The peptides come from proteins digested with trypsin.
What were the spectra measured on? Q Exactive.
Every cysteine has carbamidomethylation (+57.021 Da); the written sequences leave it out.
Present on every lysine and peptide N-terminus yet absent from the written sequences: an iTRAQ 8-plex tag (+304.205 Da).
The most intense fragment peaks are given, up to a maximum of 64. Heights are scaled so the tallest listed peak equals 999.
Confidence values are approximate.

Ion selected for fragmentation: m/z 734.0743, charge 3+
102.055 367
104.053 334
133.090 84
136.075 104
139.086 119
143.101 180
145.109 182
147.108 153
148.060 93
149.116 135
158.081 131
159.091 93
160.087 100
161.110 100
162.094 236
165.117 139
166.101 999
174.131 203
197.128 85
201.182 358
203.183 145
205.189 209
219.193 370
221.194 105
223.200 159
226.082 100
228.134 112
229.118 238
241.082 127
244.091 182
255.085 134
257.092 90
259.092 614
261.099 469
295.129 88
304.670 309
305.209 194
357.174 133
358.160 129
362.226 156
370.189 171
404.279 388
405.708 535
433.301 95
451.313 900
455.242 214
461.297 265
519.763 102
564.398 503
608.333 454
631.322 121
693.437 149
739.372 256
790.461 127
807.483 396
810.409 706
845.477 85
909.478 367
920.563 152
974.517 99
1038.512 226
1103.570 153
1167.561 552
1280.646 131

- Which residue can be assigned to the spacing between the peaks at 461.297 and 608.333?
  Gap of 147.036 observed, consistent with residue mass 147.035 for methionine (M) with oxidation.

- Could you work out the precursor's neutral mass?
  Result 2199.201 Da; calc: (m/z − 1.00728) × 3.

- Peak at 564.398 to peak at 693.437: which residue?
  The residue matching the gap of 129.039 is glutamate (E), residue mass 129.043.

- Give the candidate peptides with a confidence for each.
  #1 GVM[+15.9949]MAVEEIINELK - 99%

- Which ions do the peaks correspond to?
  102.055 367 imm(E)
104.053 334 imm(M)
133.090 84 unassigned
136.075 104 unassigned
139.086 119 unassigned
143.101 180 unassigned
145.109 182 unassigned
147.108 153 unassigned
148.060 93 unassigned
149.116 135 unassigned
158.081 131 unassigned
159.091 93 unassigned
160.087 100 unassigned
161.110 100 unassigned
162.094 236 unassigned
165.117 139 unassigned
166.101 999 unassigned
174.131 203 unassigned
197.128 85 unassigned
201.182 358 unassigned
203.183 145 unassigned
205.189 209 unassigned
219.193 370 unassigned
221.194 105 unassigned
223.200 159 unassigned
226.082 100 unassigned
228.134 112 unassigned
229.118 238 unassigned
241.082 127 unassigned
244.091 182 unassigned
255.085 134 unassigned
257.092 90 unassigned
259.092 614 unassigned
261.099 469 unassigned
295.129 88 unassigned
304.670 309 unassigned
305.209 194 cleaved tag
357.174 133 internal-INE
358.160 129 internal-VEE
362.226 156 b1
370.189 171 unassigned
404.279 388 unassigned
405.708 535 unassigned
433.301 95 a2
451.313 900 y1
455.242 214 unassigned
461.297 265 b2
519.763 102 unassigned
564.398 503 y2
608.333 454 b3
631.322 121 unassigned
693.437 149 y3
739.372 256 b4
790.461 127 y4-NH3
807.483 396 y4
810.409 706 b5
845.477 85 b6-CH4SO
909.478 367 b6
920.563 152 y5
974.517 99 b7-CH4SO
1038.512 226 b7
1103.570 153 unassigned
1167.561 552 b8
1280.646 131 b9

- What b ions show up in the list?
  b1, b2, b3, b4, b5, b6, b7, b8 and b9.

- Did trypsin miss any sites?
  None were missed.